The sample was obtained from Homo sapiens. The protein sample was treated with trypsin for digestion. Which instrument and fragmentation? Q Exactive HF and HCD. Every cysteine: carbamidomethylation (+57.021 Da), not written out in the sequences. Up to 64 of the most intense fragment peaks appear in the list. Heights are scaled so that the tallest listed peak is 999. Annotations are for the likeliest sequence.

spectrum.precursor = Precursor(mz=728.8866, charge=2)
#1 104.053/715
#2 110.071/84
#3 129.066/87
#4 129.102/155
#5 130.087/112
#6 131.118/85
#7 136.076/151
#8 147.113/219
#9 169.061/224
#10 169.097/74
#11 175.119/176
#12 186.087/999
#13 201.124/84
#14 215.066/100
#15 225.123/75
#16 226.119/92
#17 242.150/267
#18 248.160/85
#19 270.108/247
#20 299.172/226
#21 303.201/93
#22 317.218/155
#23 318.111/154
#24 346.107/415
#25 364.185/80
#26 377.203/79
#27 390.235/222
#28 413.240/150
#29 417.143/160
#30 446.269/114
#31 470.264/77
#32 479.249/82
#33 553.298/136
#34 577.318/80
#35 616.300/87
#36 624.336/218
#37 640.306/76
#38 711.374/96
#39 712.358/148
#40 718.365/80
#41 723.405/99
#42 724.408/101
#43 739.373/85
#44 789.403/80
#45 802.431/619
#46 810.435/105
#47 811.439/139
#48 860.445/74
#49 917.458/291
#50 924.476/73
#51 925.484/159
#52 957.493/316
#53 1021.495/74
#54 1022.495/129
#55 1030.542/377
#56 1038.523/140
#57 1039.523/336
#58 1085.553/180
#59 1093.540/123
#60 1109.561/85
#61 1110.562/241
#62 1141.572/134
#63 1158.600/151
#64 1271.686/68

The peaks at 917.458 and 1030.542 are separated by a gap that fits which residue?
Difference 113.084, in line with leucine or isoleucine (L/I) (residue mass 113.084).

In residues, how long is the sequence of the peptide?
Its length is 13 residues.

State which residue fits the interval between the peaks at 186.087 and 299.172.
Gap: 113.085 | Match: leucine or isoleucine (L/I) | Residue mass: 113.084

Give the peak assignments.
147.113: y1 +K, 248.160: y2 +T, 377.203: y3 +E, 577.318: y5 +TV, 802.431: y7 +PQ, 917.458: y8 +D, 1030.542: y9 +L, 1158.600: y10 +Q, 1271.686: y11 +I, 186.087: b2 +GQ, 299.172: b3 +I, 129.102: y1-H2O, 130.087: y1-NH3, 1141.572: y10-NH3, 169.061: b2-NH3, 470.264: int IQLD

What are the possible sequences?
{"GQIQLDPQTVETK": "99%"}

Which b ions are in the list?
b2 and b3.